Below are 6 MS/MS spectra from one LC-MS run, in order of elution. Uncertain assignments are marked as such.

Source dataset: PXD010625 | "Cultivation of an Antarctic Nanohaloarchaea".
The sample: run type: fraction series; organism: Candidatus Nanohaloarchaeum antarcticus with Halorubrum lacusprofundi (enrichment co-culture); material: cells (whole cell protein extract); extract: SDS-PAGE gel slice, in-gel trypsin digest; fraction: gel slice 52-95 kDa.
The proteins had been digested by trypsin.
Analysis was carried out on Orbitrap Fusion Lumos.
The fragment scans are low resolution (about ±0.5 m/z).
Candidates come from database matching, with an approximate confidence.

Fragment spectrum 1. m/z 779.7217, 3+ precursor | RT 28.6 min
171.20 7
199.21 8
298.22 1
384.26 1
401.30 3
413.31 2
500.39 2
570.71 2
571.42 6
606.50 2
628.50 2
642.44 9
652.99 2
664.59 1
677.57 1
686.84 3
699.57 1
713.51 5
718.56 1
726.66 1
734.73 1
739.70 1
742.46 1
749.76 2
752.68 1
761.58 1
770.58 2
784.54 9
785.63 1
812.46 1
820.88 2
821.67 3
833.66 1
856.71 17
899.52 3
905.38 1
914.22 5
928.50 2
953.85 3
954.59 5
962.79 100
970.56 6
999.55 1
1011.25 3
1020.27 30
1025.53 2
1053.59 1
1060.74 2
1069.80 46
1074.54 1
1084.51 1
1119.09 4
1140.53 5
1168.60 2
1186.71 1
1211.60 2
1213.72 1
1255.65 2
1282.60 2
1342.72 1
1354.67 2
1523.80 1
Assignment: VVVDPDAAAREGADADAAAAVPER selected as M+1 (prob. 0.99)
PTMs: none | Elemental formula: C97H158N30O37 | Share of listed intensity explained: 78% | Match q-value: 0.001
What each peak is:
401.30 y3
500.39 y4
571.42 y5
642.44 y6
713.51 y7
784.54 y8
899.52 y9
970.56 y10
1342.72 y14
856.71 y18²⁺
914.22 y19²⁺
962.79 y20²⁺
1020.27 y21²⁺
1069.80 y22²⁺
1119.09 y23²⁺
199.21 b2
413.31 b4
1011.25 y21-H2O²⁺
171.20 a2
785.63 y8 M+1

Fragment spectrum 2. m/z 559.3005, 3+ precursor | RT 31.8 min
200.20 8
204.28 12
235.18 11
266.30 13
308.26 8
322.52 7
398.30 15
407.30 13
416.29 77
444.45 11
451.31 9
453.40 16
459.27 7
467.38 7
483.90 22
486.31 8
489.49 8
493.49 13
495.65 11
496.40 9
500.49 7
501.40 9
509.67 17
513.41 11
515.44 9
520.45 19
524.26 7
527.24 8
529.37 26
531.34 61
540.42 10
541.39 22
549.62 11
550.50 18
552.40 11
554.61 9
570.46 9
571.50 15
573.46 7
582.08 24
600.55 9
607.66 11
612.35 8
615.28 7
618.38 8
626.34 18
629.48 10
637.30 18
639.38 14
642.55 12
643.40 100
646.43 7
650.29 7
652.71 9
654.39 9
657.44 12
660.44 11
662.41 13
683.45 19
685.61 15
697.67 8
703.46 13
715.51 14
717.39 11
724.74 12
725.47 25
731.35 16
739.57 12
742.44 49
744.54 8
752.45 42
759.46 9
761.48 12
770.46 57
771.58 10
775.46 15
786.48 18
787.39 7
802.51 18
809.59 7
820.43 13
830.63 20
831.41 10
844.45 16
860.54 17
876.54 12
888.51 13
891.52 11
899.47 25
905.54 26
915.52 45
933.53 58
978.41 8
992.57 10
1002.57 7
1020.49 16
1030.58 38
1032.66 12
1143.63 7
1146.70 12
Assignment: LGHVIYSYVNLPDGK selected as M+1 (prob. 0.99)
PTMs: none | Elemental formula: C78H119N19O22 | Share of listed intensity explained: 38% | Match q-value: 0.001
What each peak is:
416.29 y4
529.37 y5
643.40 y6
742.44 y7
905.54 y8
453.40 y8²⁺
992.57 y9
308.26 b3
407.30 b4
520.45 b5
683.45 b6
770.46 b7
933.53 b8
467.38 b8²⁺
1032.66 b9
1146.70 b10
398.30 y4-H2O
915.52 b8-H2O
204.28 y2 or b4²⁺
752.45 b7-H2O or y13²⁺
771.58 b7 M+1

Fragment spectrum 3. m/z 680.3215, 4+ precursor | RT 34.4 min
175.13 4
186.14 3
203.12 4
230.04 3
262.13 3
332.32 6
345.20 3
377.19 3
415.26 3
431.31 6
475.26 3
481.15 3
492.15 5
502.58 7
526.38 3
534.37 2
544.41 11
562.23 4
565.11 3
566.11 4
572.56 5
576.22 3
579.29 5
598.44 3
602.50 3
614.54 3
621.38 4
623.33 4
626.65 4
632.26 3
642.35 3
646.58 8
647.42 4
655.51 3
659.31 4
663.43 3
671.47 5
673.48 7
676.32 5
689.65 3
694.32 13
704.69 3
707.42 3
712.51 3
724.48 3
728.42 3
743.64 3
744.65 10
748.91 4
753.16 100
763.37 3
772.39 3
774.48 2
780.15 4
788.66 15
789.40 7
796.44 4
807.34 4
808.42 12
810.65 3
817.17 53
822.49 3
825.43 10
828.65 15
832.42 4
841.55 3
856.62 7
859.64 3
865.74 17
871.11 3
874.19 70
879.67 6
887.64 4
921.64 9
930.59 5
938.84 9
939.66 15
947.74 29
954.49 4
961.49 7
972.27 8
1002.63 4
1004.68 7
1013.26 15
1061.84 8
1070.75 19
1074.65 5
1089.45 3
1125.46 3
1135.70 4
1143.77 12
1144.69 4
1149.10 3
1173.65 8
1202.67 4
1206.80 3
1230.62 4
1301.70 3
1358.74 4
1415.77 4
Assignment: not identified

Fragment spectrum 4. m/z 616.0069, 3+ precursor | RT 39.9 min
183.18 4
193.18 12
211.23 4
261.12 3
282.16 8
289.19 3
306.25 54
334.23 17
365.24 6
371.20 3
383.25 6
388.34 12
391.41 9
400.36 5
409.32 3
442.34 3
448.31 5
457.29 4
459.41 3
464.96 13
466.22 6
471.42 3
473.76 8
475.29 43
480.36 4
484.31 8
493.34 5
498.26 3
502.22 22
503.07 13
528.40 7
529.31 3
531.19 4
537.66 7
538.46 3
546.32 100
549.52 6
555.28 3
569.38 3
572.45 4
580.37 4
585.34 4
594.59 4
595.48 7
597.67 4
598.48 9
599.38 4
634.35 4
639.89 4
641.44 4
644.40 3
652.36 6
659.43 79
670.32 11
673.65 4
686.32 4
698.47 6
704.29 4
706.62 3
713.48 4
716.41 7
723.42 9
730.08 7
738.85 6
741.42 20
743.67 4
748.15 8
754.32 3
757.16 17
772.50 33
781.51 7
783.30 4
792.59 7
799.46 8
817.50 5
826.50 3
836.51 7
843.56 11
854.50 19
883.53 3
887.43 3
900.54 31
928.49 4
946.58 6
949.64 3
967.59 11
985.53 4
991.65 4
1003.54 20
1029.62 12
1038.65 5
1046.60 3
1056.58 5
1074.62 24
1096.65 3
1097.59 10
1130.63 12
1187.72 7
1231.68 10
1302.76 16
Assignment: (+57.02)-YLPLATTEGALLASVNR (prob. 0.55)
What each peak is:
289.19 y2
388.34 y3
475.29 y4
546.32 y5
659.43 y6
772.50 y7
843.56 y8
900.54 y9
1029.62 y10
1130.63 y11
1231.68 y12
1302.76 y13
757.16 y15²⁺
334.23 b2
716.41 b6
817.50 b7
946.58 b8
473.76 b8²⁺
1003.54 b9
502.22 b9²⁺
1074.62 b10
1187.72 b11
836.51 b16²⁺
371.20 y3-NH3
457.29 y4-H2O
641.44 y6-H2O
799.46 b7-H2O
928.49 b8-H2O
464.96 b8-H2O²⁺
985.53 b9-H2O
1056.58 b10-H2O
193.18 a1
306.25 a2

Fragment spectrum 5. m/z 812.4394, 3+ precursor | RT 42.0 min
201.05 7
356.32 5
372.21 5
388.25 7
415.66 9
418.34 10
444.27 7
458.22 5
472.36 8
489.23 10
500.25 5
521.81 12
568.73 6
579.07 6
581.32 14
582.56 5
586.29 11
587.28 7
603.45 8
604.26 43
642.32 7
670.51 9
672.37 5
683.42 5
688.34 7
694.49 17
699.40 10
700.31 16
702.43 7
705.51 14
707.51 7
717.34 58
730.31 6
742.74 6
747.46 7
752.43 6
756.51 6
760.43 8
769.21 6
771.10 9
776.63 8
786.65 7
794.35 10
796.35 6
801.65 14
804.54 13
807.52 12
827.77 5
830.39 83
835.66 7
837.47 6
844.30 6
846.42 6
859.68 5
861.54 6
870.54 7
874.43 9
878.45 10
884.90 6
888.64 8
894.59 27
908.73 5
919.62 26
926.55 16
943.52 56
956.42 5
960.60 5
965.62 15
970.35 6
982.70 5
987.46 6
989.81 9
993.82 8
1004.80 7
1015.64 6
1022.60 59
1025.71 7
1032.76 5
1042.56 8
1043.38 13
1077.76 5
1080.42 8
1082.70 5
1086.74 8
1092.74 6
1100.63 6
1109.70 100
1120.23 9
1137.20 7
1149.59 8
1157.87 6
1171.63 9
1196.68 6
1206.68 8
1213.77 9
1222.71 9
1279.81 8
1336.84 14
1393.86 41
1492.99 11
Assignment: (+57.02)-SENTDLIIVGGGISGASLLYTVAK (prob. 0.35); alternatively SE(+57.02)NTDLIIVGGGISGASLLYTVAK (prob. 0.35)
What each peak is for the leading candidate:
418.34 y4
581.32 y5
694.49 y6
807.52 y7
894.59 y8
965.62 y9
1022.60 y10
1109.70 y11
1222.71 y12
1279.81 y13
1336.84 y14
1393.86 y15
1492.99 y16
388.25 b3
489.23 b4
604.26 b5
717.34 b6
830.39 b7
943.52 b8
1042.56 b9
521.81 b9²⁺
1213.77 b12
707.51 b14²⁺
586.29 b5-H2O
699.40 b6-H2O
700.31 b6-NH3
926.55 b8-NH3
1100.63 b22-H2O²⁺

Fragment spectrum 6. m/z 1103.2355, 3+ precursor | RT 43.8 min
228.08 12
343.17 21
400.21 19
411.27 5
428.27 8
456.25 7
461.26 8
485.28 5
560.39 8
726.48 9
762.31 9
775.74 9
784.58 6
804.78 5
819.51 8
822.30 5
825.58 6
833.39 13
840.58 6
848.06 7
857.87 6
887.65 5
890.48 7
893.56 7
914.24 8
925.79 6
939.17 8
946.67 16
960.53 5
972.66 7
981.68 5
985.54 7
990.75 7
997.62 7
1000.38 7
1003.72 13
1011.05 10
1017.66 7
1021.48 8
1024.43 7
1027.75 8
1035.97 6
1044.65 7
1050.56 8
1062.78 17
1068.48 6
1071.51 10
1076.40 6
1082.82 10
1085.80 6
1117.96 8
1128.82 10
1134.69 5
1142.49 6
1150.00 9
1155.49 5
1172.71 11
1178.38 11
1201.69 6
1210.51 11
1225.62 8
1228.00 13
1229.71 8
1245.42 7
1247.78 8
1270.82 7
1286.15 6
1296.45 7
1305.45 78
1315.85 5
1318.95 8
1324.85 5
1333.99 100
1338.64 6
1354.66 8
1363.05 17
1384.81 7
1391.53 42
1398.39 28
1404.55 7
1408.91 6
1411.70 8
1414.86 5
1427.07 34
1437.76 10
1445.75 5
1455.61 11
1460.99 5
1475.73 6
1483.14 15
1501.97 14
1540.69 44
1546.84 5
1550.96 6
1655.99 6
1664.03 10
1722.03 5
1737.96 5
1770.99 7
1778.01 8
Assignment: not identified